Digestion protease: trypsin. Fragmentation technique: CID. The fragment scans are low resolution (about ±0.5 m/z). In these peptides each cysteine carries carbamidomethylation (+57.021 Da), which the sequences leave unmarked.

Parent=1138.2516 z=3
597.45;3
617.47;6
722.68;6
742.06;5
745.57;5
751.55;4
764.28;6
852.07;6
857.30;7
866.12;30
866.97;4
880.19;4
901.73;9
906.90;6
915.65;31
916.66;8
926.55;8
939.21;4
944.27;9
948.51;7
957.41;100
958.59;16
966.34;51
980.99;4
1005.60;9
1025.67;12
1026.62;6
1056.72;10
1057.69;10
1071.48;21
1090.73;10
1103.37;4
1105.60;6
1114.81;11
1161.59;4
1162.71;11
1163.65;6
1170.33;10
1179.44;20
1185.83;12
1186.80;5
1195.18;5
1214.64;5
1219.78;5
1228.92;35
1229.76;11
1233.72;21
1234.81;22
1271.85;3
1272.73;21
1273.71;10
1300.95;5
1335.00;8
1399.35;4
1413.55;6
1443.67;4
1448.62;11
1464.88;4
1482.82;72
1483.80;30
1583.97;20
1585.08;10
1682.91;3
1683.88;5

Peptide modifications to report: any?
Yes. Modification(s): a heavy SILAC label on K32.

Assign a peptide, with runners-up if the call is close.
SATSELSHIVHAPLTGEVTPLSEVPDQVFSEK[+8.0142]
Assignment confidence: firm, 99%

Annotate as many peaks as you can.
617.47: y5, 722.68: b14 2+, 742.06: y13 2+, 745.57: y6, 866.12: b17 2+, 915.65: b18 2+, 926.55: b9, 957.41: y8 or b19-H2O 2+, 966.34: b19 2+, 1005.60: b20-H2O 2+, 1025.67: b10, 1026.62: b10 isotope, 1056.72: y9, 1071.48: b21 2+, 1090.73: y20 2+, 1114.81: b22 2+, 1162.71: b11, 1163.65: b11 isotope, 1170.33: b23-H2O 2+, 1179.44: b23 2+, 1185.83: y10 or y22-H2O 2+, 1219.78: b24-H2O 2+, 1228.92: b24 2+, 1233.72: b12, 1272.73: y11, 1273.71: y11 isotope, 1300.95: y24 2+, 1335.00: b26 2+, 1448.62: b28 2+, 1464.88: y13-H2O, 1482.82: y13, 1483.80: y13 isotope, 1583.97: y14 or b16-H2O, 1682.91: y15

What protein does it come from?
PTS system glucose-specific EIICBA component (ptsG, A6QDH3), residues 526 to 557.

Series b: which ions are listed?
b9, b10, b11, b12, b14, b17, b18, b19, b21, b22, b23, b24, b26 and b28.

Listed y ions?
y5, y6, y9, y11, y13, y15, y20 and y24.